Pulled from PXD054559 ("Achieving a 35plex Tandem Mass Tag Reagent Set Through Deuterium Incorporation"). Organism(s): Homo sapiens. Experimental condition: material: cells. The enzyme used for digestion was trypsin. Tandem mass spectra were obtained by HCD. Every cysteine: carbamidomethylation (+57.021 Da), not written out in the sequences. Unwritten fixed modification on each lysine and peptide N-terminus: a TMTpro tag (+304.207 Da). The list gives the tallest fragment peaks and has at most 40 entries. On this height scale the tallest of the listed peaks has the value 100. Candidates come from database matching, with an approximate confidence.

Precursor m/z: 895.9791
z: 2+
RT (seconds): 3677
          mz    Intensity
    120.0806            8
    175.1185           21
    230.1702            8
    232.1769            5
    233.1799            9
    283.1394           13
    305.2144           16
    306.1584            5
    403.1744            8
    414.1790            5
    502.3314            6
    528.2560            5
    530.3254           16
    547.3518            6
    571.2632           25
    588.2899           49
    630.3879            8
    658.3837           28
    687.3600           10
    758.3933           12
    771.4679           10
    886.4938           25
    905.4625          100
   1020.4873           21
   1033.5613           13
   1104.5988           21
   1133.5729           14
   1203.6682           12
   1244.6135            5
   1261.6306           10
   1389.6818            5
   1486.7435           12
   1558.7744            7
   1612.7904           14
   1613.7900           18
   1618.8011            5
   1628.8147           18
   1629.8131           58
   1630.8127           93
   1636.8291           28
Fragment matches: y1 +R = 175.1185 | y2 +M = 306.1584 | y5 +PAN = 588.2899 | y6 +V = 687.3600 | y7 +A = 758.3933 | y8 +F = 905.4625 | y9 +D = 1020.4873 | y10 +I = 1133.5729 | y11 +Q = 1261.6306 | y12 +Q = 1389.6818 | b2 +PQ = 530.3254 | b3 +Q = 658.3837 | b4 +I = 771.4679 | b5 +D = 886.4938 | b6 +F = 1033.5613 | b7 +A = 1104.5988 | b8 +V = 1203.6682 | y3-NH3 = 403.1744 | y5-NH3 = 571.2632 | y11-NH3 = 1244.6135 | a2 = 502.3314 | a3 = 630.3879 | PAN internal = 283.1394 | PANM internal = 414.1790 | imm F = 120.0806 | whole tag = 305.2144
Likeliest peptide: PQQIDFAVPANMR
Reliability: secure, 99%
Mods: only the fixed ones; Molecular formula: C73[13C]7H128N20[15N]2O22S; Share of listed intensity explained: 62%; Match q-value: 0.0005; Protein match: Persulfide dioxygenase ETHE1, mitochondrial (ETHE1, O95571); Protein's organism: Homo sapiens; Precursor neutral mass: 1789.944 Da; Residues whose order the peaks leave open: P9-N11